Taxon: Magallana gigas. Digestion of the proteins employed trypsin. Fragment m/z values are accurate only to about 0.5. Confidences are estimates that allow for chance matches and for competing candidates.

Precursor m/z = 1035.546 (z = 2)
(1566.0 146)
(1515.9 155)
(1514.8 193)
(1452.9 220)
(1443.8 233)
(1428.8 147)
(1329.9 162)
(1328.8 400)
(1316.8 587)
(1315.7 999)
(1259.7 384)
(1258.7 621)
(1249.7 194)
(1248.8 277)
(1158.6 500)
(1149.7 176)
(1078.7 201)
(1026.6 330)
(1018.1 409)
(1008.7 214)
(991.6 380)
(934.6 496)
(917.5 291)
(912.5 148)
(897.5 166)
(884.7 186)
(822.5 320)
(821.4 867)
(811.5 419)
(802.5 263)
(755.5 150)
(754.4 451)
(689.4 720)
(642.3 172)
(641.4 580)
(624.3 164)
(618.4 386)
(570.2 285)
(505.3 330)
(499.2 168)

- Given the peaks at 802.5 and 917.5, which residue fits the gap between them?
  The step is 115.0; aspartate (D) has residue mass 115.0 and matches it.

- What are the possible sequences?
  QSVIQADGLLQDIALTNDR
Match probability: 99%

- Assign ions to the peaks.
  [(689.4, "y6"), (1158.6, "y10"), (1328.8, "y12"), (618.4, "y5"), (505.3, "y4"), (1026.6, "prec-18^2"), (917.5, "y8"), (802.5, "y7"), (1443.8, "y13"), (1452.9, "b14"), (1008.7, "b10-17"), (1514.8, "y14"), (1329.9, "y12 iso1"), (1515.9, "y14 iso1"), (912.5, "b9"), (1566.0, "b15")]

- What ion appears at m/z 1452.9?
  Identity of m/z 1452.9: b14 - the first 14 residues (QSVIQADGLLQDIA), charge 1+.

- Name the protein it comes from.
  CARD domain-containing protein (A0A8W8LDD1), residues 111 to 129.